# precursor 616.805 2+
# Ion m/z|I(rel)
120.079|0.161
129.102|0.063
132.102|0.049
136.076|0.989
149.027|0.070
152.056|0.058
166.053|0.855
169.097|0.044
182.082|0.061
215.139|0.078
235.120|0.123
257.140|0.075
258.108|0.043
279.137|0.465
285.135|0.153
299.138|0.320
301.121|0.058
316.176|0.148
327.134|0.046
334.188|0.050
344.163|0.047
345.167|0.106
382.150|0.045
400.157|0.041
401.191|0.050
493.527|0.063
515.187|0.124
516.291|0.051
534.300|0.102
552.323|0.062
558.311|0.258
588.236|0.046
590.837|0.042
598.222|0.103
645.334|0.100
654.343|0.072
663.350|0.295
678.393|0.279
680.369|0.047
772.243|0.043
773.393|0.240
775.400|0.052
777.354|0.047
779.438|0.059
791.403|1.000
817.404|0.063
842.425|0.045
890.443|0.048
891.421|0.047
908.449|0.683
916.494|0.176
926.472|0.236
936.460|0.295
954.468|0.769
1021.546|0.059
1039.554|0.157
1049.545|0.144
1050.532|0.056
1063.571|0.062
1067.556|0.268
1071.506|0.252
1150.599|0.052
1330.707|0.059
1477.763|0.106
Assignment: HPVSLEQYLM[Oxidation]
Estimated confidence: 99%
Other candidates: none
Modified residues: oxidation on M10; Intensity explained: 60%; Bonds covered: 7 of 9; Species: Homo sapiens; Order taken from the database: H1-P2, S4-L5
Identified fragments: 136.076 = immonium Y, 166.053 = y_1, 215.139 = y_2-64, 235.120 = b_2, 258.108 = int. EQ, 279.137 = y_2, 316.176 = b_3-18, 334.188 = b_3, 516.291 = b_5-18, 534.300 = b_5, 645.334 = b_6-18, 654.343 = int. PVSLEQ, 663.350 = b_6, 773.393 = b_7-18, 791.403 = b_7, 926.472 = a_8, 936.460 = b_8-18, 954.468 = b_8, 1039.554 = a_9, 1049.545 = b_9-18, 1050.532 = b_9-17, 1067.556 = b_9

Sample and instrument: Organism of origin: Homo sapiens. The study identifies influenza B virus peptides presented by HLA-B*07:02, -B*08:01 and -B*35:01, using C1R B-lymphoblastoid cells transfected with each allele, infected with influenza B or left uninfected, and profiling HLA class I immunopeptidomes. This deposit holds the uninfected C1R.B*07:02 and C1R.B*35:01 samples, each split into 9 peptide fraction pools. Recorded for this sample: strain: C1R.B*35:01; material: B-lymphoblastoid cells; genotype: transfected with HLA-B*35:01; treatment: uninfected; extract: HLA class I peptides immunopurified with W6/32 antibody; fraction: pool 1. Take into account that no protease digestion was applied to these peptides. Instrument: Q Exactive.